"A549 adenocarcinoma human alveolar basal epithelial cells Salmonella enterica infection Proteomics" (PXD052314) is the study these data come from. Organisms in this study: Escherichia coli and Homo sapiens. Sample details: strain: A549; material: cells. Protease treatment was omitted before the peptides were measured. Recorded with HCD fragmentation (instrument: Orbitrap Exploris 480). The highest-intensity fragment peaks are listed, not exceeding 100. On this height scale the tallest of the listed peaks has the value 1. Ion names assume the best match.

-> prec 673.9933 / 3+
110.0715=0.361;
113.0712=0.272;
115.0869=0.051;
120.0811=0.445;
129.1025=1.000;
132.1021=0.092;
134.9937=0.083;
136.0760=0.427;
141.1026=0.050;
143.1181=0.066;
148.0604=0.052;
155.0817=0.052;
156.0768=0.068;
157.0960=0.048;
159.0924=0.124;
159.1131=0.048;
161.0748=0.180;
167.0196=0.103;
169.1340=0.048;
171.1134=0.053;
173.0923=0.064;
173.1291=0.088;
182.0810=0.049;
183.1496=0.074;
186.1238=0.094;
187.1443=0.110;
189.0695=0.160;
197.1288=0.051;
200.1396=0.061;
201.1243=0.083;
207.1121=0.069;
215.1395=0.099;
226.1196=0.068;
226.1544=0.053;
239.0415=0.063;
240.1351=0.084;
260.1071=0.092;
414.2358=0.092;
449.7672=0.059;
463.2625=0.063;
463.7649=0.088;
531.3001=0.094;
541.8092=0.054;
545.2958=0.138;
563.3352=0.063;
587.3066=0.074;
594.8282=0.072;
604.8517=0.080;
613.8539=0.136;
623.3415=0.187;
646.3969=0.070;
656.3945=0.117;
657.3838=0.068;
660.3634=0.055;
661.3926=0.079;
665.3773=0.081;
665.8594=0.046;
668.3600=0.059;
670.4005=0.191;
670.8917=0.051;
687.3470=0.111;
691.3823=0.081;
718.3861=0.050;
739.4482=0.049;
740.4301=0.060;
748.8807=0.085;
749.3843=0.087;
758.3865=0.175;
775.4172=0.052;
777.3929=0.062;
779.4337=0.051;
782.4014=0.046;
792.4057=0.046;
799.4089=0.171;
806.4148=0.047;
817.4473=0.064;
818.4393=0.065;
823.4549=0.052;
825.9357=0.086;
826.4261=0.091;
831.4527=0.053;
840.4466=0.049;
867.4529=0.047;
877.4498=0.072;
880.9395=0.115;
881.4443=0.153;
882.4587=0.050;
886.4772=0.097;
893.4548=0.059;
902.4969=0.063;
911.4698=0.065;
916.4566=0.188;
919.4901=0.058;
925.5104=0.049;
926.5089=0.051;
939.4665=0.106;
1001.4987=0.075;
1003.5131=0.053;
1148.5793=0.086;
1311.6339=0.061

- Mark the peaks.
  182.0810: y1 +Y
687.3470: y5
758.3865: y6 +A
886.4772: y7 +K
1001.4987: y8 +D
1148.5793: y9 +F
1311.6339: y10 +Y
748.8807: y12++ +GK
799.4089: y13++ +T
880.9395: y14++ +Y
916.4566: y15++ +A
189.0695: b2 +GM
260.1071: b3 +A
161.0748: a2
120.0811: Imm-F
136.0760: Imm-Y
749.3843: y12++ isotope
881.4443: y14++ isotope

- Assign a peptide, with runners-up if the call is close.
  * GMAYTGKYFDKASYRVY (prob. 0.99)